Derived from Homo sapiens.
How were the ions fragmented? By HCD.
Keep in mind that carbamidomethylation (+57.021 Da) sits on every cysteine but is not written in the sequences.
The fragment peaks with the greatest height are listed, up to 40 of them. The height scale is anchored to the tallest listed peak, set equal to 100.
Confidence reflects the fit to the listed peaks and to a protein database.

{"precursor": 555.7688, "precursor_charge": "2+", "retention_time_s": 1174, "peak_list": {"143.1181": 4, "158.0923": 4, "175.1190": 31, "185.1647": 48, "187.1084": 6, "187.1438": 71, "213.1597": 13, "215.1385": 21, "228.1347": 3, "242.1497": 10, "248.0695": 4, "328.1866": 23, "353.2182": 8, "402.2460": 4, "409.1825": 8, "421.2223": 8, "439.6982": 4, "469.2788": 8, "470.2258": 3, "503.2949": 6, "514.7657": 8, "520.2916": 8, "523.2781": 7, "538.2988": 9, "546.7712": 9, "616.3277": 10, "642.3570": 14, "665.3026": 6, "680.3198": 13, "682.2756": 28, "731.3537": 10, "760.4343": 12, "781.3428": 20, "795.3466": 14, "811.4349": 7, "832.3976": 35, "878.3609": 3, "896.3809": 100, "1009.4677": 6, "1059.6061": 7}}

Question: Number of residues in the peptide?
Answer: Number of residues: 9.

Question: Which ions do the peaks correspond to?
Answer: 175.1190 is y1 +R; 421.2223 is y3 +VM[Oxidation]; 520.2916 is y4 +V; 680.3198 is y5 +C; 795.3466 is y6 +D; 1009.4677 is y8 +LT; 215.1385 is b2 +TL; 158.0923 is y1-NH3; 731.3537 is y6-CH4SO; 832.3976 is y7-CH4SO; 439.6982 is y7-H2O++; 187.1438 is a2

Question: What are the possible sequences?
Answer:
- TLTDCVVM[Oxidation]R | 0.99

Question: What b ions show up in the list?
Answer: b2.

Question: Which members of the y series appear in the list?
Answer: y1, y3, y4, y5, y6 and y8.